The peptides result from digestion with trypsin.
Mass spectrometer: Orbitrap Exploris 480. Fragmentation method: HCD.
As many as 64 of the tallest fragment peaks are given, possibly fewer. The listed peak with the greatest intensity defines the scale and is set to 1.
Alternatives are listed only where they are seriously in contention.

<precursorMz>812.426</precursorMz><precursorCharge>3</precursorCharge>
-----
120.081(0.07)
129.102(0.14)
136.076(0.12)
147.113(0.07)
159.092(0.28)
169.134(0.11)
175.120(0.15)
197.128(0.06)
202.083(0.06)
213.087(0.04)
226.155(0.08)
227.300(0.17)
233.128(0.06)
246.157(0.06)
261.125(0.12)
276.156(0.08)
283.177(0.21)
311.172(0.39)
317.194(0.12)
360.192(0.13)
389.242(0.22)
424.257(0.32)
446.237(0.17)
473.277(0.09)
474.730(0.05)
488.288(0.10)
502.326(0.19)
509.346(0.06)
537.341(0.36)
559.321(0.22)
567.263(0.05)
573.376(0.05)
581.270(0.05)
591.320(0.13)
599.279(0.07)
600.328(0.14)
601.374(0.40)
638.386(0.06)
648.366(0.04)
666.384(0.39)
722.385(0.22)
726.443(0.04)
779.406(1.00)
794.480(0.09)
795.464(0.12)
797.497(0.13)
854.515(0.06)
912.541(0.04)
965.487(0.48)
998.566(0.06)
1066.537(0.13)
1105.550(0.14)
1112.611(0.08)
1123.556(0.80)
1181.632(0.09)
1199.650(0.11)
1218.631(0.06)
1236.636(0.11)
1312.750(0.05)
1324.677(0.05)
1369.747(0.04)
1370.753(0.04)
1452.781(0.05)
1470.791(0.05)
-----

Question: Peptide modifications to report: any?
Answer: No.

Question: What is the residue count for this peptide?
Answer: Residues: 23.

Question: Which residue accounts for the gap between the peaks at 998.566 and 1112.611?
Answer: Gap: 114.045 | Match: asparagine (N) | Residue mass: 114.043

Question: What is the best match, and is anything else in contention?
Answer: KPYVIPVGGSNSLGTWGYIEAAR - firm

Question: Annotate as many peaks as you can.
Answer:
136.076 Imm-Y
159.092 Imm-W
169.134 internal PV-CO
175.120 y1
197.128 internal PV
202.083 internal SN
226.155 b2
233.128 internal PY-CO
246.157 y2
261.125 internal PY
311.172 internal PVGG
317.194 y3
360.192 internal PYV
446.237 y4
473.277 internal PYVI
474.730 y8-NH3++
488.288 b4
559.321 y5
573.376 a5
591.320 b12-H2O++
600.328 b12++
601.374 b5
722.385 y6
779.406 y7
797.497 b7
854.515 b8
965.487 y8
998.566 b10
1066.537 y9
1112.611 b11
1123.556 y10
1181.632 b12-H2O
1199.650 b12
1218.631 y11-H2O
1236.636 y11
1369.747 b14
1370.753 b14 M+1
1452.781 b15-H2O
1470.791 b15